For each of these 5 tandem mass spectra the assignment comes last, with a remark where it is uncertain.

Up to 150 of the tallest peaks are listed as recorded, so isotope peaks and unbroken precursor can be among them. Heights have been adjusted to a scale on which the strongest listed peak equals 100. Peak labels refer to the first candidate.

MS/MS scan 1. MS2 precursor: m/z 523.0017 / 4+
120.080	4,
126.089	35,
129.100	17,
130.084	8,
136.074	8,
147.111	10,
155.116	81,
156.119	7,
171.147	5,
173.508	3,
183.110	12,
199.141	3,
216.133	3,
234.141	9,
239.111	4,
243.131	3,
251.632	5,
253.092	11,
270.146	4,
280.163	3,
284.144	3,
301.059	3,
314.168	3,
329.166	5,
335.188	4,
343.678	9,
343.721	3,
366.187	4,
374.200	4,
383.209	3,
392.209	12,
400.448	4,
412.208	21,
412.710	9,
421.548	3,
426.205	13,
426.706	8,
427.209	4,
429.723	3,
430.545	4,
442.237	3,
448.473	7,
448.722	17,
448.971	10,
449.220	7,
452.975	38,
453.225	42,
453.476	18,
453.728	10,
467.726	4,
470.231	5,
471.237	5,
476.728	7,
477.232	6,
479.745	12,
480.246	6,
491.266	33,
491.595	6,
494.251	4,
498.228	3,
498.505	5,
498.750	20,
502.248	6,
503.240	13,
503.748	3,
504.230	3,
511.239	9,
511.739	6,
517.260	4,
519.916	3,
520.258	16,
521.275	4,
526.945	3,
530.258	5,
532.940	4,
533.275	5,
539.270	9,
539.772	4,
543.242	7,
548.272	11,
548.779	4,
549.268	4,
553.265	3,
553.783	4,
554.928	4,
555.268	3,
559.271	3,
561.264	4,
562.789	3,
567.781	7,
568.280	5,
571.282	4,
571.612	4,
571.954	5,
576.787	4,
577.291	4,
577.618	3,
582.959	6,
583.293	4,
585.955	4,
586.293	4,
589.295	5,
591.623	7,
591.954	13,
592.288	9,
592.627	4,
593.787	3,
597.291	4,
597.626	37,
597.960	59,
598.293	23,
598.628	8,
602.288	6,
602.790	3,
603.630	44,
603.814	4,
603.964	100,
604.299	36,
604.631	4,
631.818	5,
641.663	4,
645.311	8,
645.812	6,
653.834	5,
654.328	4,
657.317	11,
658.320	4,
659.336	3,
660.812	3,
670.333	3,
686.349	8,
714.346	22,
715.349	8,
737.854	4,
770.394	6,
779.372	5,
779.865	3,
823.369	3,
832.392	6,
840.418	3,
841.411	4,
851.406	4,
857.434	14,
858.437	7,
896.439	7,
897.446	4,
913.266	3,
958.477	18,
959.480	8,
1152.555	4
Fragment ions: F immonium = 120.08, y1-H2O = 129.10, y1-NH3 = 130.08, y1 = 147.11, b2-H3PO4 = 183.11, y2-H2O = 216.13, y2 = 234.14, y5-H2O^2+ = 251.63, a2 = 253.09, b3-H3PO4 = 280.16, y6^2+ = 329.17, y3 = 335.19, y4-H2O = 374.20, y4 = 392.21, b8-H3PO4^2+ = 448.72, b8-H3PO4^2+ 13C = 449.22, y16^4+ = 452.98, y16^4+ 13C = 453.23, y16^4+ 13C2 = 453.48, y16^4+ 13C3 = 453.73, int. PDRT = 470.23, y9^2+ = 479.75, y9^2+ 13C = 480.25, p-H3PO4^4+ = 498.51, y5-H2O = 502.25, y5-NH3 = 503.24, b9-H3PO4^2+ = 517.26, y5 = 520.26, y14^3+ = 532.94, y14^3+ 13C = 533.28, y10-H2O^2+ = 539.27, y10-H2O^2+ 13C = 539.77, y10^2+ = 548.27, y10^2+ 13C = 548.78, b10-H3PO4^2+ = 567.78, b10-H3PO4^2+ 13C = 568.28, y15^3+ = 571.28, y15^3+ 13C = 571.61, y15^3+ 13C2 = 571.95, y16^3+ = 603.63, y6 = 657.32, y6 13C = 658.32, y12^2+ = 670.33, int. PDRTPF = 714.35, int. PDRTPF 13C = 715.35, y7 = 770.39, y8-NH3 = 840.42, y8 = 857.43, y8 13C = 858.44, b8-H3PO4 = 896.44, b8-H3PO4 13C = 897.45, y9 = 958.48, y9 13C = 959.48
Peptide candidates: {"S[Phospho]LPDRTPFHTSLHQGTSK": "65%", "SLPDRT[Phospho]PFHTSLHQGTSK": "35%"}
Protein match: Dematin (DMTN, Q08495)

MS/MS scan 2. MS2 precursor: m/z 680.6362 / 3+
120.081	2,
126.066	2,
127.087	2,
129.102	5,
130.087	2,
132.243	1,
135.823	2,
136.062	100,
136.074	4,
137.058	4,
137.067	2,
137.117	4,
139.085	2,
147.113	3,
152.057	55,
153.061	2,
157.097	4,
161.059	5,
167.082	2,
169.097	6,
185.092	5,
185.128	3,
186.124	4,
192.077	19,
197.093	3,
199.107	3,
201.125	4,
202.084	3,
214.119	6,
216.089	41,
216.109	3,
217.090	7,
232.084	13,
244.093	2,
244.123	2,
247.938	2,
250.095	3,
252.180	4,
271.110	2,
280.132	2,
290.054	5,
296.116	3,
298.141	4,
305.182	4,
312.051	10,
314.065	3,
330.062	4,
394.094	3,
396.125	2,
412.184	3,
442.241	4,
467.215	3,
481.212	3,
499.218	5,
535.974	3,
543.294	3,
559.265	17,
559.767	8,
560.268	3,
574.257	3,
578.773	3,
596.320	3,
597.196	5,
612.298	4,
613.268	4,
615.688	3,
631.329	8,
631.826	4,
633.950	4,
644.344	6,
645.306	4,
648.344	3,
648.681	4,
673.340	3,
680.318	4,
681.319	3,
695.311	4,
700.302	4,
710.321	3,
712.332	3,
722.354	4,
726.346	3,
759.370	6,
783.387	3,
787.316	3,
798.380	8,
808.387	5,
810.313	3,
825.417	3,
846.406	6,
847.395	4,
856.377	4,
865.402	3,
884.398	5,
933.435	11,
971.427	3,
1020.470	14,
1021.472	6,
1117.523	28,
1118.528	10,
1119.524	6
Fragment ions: y1-H2O = 129.10, y1-NH3 = 130.09, y1 = 147.11, a2 = 186.12, b2-NH3 = 197.09, b2 = 214.12, y3 = 305.18, int. S[Phospho]LD = 396.13, y4 = 442.24, y9^2+ = 467.22, y5 = 543.29, y11^2+ = 559.27, y11^2+ 13C = 559.77, y11^2+ 13C2 = 560.27, y6 = 644.34, b7-H3PO4 = 712.33, y7 = 759.37, b7 = 810.31, b8-H3PO4 = 825.42, y8 = 846.41, y9 = 933.44, b9 = 1020.47, b9 13C = 1021.47, y11 = 1117.52, y11 13C = 1118.53, y11 13C2 = 1119.52
Peptide candidates: {"VNSNS[Phospho]LDLPSSSDTTHASK": "55%", "VNS[Phospho]NSLDLPSSSDTTHASK": "45%"}
Protein match: Neuron navigator 1 (NAV1, Q8NEY1)

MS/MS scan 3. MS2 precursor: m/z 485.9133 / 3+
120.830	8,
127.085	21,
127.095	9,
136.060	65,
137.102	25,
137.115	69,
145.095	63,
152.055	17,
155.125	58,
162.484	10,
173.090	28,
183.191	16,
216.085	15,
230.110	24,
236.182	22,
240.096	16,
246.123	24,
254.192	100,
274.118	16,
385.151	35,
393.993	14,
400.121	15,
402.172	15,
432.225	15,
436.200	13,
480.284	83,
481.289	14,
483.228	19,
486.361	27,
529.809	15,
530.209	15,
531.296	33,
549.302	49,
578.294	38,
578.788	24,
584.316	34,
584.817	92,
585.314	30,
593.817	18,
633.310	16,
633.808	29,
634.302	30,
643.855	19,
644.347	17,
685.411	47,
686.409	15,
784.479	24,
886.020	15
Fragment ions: y1-H2O = 137.12, a2 = 145.10, y1 = 155.13, b2 = 173.09, int. TQ = 230.11, y2-H2O = 236.18, int. C[Carbamidomethyl]L-CO = 246.12, y2 = 254.19, int. C[Carbamidomethyl]L = 274.12, int. QC[Carbamidomethyl]L = 402.17, y4 = 480.28, y4 13C = 481.29, int. K[Label:13C(6)15N(2)]S[Phospho]PE = 530.21, y5-H3PO4 = 549.30, y10-H2O^2+ = 633.31, y10-NH3^2+ = 633.81, y10-NH3^2+ 13C = 634.30, y11-H3PO4^2+ = 643.86, y11-H3PO4^2+ 13C = 644.35, y6-H3PO4 = 685.41, y6-H3PO4 13C = 686.41, y7-H3PO4 = 784.48
Peptide candidates: {"ATQC[Carbamidomethyl]LVK[Label:13C(6)15N(2)]S[Phospho]PEVK[Label:13C(6)15N(2)]": "99%"}
Explained intensity: 55%
Protein match: WD repeat-containing protein 62 (WDR62, O43379)

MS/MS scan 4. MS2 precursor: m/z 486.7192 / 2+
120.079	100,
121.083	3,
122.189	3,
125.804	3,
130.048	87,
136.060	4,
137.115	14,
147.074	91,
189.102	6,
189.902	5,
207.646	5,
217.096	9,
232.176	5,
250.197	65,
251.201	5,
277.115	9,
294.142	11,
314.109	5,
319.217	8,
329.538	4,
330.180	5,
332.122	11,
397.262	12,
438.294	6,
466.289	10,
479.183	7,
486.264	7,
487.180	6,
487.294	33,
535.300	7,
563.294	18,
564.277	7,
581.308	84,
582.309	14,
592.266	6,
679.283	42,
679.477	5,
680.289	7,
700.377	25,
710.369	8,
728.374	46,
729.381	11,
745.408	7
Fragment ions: F immonium = 120.08, F immonium 13C = 121.08, y1-NH3 = 130.05, y1 = 147.07, b2 = 250.20, b2 13C = 251.20, y2-NH3 = 277.12, y2 = 294.14, b3-H3PO4 = 319.22, b4-H3PO4 = 466.29, b5-H3PO4 = 581.31, b5-H3PO4 13C = 582.31, b5 = 679.28, b5 13C = 680.29, b6-H3PO4 = 728.37, b6-H3PO4 13C = 729.38
Peptide candidates: {"K[Label:13C(6)15N(2)]LS[Phospho]FDFQ": "99%"}
Explained intensity: 72%
Protein match: Tryptophan--tRNA ligase, cytoplasmic (WARS1, P23381)

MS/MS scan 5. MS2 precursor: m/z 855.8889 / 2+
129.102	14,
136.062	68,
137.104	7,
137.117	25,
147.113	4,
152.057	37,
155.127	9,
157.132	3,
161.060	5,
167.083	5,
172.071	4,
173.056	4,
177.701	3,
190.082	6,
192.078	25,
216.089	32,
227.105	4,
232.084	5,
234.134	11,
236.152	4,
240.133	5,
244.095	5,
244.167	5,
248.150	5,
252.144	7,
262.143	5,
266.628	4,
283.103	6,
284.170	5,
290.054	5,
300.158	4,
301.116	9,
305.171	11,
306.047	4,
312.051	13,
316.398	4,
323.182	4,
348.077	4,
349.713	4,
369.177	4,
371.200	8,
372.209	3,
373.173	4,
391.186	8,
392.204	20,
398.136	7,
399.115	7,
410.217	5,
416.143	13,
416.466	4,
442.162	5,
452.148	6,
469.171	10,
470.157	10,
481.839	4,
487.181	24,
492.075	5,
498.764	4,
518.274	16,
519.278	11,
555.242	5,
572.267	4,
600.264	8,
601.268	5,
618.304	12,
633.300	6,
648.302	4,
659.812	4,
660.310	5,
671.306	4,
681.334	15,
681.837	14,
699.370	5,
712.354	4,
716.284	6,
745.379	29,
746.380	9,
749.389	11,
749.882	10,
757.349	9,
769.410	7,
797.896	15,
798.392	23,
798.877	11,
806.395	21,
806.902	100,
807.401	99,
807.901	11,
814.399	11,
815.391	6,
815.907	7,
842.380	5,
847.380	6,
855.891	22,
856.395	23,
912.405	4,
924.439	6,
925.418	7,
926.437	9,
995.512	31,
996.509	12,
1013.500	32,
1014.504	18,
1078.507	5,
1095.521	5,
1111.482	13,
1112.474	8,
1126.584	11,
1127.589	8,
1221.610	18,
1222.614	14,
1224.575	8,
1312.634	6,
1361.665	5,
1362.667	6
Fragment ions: y1-H2O = 137.12, y1 = 155.13, b2-H2O = 234.13, b2 = 252.14, y2 = 284.17, b3-H2O = 305.17, b3 = 323.18, y3 = 371.20, y3 13C = 372.21, b4-H3PO4 = 392.20, y4 = 518.27, b6-H3PO4 = 618.30, y5 = 633.30, y12-H3PO4^2+ = 681.33, y12-H3PO4^2+ 13C = 681.84, int. PEK[Label:13C(6)15N(2)]DFS = 712.35, b6 = 716.28, y13-H3PO4^2+ = 749.39, y13-H3PO4^2+ 13C = 749.88, y6 = 769.41, y13^2+ = 798.39, p-H3PO4^2+ = 806.90, p-H3PO4^2+ 13C = 807.40, p-H3PO4^2+ 13C2 = 807.90, p-NH3^2+ = 847.38, p^2+ = 855.89, p^2+ 13C = 856.40, y8 = 995.51, y8 13C = 996.51, b9 = 1078.51, b10-H3PO4 = 1095.52, y10 = 1221.61, y10 13C = 1222.61, y12-H3PO4 = 1361.67, y12-H3PO4 13C = 1362.67
Peptide candidates: {"DK[Label:13C(6)15N(2)]AS[Phospho]PEPEK[Label:13C(6)15N(2)]DFSEK[Label:13C(6)15N(2)]": "99%"}
Explained intensity: 44%
Protein match: MYND-type zinc finger-containing chromatin reader ZMYND8 (ZMYND8, Q9ULU4)

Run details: Sample: Homo sapiens. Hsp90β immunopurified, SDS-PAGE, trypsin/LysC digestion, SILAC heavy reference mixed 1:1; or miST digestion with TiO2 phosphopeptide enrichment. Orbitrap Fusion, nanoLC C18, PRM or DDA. Analysis was carried out on Orbitrap Fusion.